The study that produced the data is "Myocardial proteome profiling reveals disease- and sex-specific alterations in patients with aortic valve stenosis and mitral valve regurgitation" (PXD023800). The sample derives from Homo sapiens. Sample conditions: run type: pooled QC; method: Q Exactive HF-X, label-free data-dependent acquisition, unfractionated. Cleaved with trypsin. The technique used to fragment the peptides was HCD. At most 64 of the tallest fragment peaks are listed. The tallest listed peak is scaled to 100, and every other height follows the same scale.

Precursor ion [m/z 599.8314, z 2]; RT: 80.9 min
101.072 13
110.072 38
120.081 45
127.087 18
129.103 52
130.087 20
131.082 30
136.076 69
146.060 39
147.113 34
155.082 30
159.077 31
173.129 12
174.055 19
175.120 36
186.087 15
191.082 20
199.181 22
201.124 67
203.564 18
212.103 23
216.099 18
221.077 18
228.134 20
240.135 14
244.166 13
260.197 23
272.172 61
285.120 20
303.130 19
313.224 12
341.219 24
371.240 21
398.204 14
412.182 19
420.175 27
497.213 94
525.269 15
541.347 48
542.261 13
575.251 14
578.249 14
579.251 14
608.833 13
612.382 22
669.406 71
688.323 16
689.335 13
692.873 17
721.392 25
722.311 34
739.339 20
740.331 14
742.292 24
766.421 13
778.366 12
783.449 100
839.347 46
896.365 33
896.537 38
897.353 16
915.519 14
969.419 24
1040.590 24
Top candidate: SAGSLNGAGLVPR, high, 99%
Modifications: none
Formula: C50H87N17O17
Calculated mass: 1197.6466 Da
Bonds covered: 10 of 12
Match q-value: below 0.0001
From protein: [Pyruvate dehydrogenase (acetyl-transferring)] kinase isozyme 4, mitochondrial (PDK4, Q16654)
Species: Homo sapiens
Measured neutral mass: 1197.648 Da
Order not shown by the fragments: S1-A2, G9-L10
Fragment assignments: [(783.449, "y8"), (669.406, "y7"), (272.172, "y2"), (541.347, "y5"), (896.537, "y9"), (175.120, "y1"), (159.077, "b2"), (131.082, "a2"), (341.219, "internal-AGLV"), (1040.590, "y11"), (612.382, "y6"), (371.240, "y3"), (285.120, "b4-18"), (303.130, "b4"), (216.099, "b3"), (186.087, "internal-GAG"), (398.204, "b5-18"), (766.421, "y8-17")]